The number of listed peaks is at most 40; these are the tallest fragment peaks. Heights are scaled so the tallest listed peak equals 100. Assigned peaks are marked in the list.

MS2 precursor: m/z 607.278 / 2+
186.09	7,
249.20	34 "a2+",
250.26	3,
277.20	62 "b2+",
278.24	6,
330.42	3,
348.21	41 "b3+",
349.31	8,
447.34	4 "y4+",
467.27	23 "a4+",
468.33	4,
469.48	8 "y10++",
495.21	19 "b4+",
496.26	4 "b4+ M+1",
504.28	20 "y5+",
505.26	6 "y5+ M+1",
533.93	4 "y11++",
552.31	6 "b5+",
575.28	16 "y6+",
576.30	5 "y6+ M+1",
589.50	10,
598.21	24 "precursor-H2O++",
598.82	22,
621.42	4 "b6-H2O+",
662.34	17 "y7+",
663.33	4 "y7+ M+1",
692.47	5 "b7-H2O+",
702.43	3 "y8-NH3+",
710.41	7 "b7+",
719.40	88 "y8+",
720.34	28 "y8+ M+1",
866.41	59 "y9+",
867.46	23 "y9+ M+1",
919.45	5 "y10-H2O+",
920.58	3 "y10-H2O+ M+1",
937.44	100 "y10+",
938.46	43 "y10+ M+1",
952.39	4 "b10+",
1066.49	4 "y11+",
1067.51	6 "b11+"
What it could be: {"FEAFGSAGNADK": 0.99}
Mods: none
Monoisotopic mass: 1212.5411 Da
Backbone bonds with an ion: 10 of 11
Residues whose order the peaks leave open: N9-A10

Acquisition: The study covers Bathymodiolus thermophilus and Bathymodiolus azoricus. The digest was prepared with trypsin. Fragment tolerance: 0.5 m/z.